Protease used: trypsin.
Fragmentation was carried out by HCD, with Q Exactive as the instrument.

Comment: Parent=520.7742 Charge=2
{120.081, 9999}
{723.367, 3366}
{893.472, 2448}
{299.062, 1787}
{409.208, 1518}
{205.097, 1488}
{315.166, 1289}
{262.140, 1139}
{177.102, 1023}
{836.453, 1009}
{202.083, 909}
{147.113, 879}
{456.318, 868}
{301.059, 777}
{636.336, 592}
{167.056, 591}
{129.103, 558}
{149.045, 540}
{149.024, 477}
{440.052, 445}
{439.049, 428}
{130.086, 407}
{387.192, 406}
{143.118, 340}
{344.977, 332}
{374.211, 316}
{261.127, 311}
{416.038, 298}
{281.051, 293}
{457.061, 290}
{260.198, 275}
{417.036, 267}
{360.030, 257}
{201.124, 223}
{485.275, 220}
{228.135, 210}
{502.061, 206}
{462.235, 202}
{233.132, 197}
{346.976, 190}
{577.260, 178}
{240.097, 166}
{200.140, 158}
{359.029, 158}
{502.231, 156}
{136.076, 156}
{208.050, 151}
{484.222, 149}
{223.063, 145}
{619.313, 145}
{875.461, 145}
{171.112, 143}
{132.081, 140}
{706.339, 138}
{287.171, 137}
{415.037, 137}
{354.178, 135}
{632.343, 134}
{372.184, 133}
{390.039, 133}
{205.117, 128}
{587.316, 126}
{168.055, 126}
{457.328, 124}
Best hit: FGISNLFDK
Est. probability: 99%
Close rivals: n/a
Chemical formula: C49H73N11O14
Precursor error: +0.0 ppm
Explained intensity: 70%
Residues whose order the peaks leave open: N5-L6
Peak annotations:
120.081,immonium F
723.367,y6
893.472,y8
409.208,y3
205.097,b2
315.166,int ISN
262.140,y2
177.102,a2
836.453,y7
202.083,int SN
147.113,y1
636.336,y5
129.103,y1-H2O
130.086,y1-NH3
143.118,int GI-CO
201.124,int IS
228.135,int NL
462.235,int SNLF
200.140,int NL-CO
502.231,b5-NH3
619.313,y5-NH3
875.461,y8-H2O
171.112,int GI
706.339,y6-NH3
632.343,b6